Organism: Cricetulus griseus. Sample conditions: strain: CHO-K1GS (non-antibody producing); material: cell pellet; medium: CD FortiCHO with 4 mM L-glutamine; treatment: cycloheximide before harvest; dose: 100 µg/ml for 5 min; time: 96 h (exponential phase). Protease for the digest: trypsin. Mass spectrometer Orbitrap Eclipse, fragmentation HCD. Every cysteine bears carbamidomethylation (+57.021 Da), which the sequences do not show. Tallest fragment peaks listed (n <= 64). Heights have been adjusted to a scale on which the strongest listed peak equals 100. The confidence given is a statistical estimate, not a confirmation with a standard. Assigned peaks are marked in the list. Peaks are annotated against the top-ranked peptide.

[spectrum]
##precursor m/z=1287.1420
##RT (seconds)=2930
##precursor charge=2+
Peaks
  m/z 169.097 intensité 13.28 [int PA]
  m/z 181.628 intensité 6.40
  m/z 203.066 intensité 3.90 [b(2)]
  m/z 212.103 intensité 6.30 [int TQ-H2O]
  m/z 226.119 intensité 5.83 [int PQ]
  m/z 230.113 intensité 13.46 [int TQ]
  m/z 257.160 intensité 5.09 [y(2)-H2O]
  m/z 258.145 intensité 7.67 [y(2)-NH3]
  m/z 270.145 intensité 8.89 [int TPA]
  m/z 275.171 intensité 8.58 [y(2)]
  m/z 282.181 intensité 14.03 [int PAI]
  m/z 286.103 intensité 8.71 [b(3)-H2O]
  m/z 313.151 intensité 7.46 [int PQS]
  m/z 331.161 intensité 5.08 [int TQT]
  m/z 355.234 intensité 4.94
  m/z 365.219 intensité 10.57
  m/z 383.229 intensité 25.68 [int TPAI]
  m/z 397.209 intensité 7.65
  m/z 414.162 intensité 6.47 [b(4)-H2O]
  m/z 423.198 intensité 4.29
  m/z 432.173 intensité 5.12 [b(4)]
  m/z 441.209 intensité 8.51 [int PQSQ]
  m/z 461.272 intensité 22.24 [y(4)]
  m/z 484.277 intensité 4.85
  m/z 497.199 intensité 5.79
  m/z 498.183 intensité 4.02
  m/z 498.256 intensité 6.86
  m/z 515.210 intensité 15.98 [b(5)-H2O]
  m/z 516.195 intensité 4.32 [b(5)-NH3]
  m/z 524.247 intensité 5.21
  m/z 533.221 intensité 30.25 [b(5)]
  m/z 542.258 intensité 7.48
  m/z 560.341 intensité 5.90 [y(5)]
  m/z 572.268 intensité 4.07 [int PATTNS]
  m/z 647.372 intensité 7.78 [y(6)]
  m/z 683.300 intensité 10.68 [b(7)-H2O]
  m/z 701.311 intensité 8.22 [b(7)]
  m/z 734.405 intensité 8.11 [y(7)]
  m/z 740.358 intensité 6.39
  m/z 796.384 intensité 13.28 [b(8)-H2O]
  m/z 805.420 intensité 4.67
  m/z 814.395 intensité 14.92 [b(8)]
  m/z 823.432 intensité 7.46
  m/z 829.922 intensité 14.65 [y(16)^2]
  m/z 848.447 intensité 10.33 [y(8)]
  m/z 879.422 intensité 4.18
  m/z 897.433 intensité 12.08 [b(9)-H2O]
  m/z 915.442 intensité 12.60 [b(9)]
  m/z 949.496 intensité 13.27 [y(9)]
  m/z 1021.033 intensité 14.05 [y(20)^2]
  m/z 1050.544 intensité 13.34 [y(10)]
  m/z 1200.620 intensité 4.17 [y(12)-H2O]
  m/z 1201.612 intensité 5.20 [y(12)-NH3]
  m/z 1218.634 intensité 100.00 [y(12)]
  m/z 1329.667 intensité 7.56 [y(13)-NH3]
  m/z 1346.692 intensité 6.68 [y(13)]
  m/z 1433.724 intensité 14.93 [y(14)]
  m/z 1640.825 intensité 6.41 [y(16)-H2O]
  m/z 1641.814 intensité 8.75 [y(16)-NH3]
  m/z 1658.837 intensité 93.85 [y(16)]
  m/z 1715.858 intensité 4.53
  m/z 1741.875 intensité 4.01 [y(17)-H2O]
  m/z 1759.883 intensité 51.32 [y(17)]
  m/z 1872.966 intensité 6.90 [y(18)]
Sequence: DSTQTPAITPQSQPATTNSSVSVQK, probability 99%
Modifications: none
Formula: C106H177N31O43
Error: +3.0 ppm
Explained intensity: 88%
Cleavages seen: 17 of 24
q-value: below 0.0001
From protein: Carnitine O-palmitoyltransferase 2, mitochondrial (Cpt2, G3GTN3)
Location: 391-415
Measured neutral mass: 2572.269 Da
Order not fixed by the main ion series: D1-S2, T3-Q4, P6-A7, P10-Q11, P14-A15, S22-V23, Q24-K25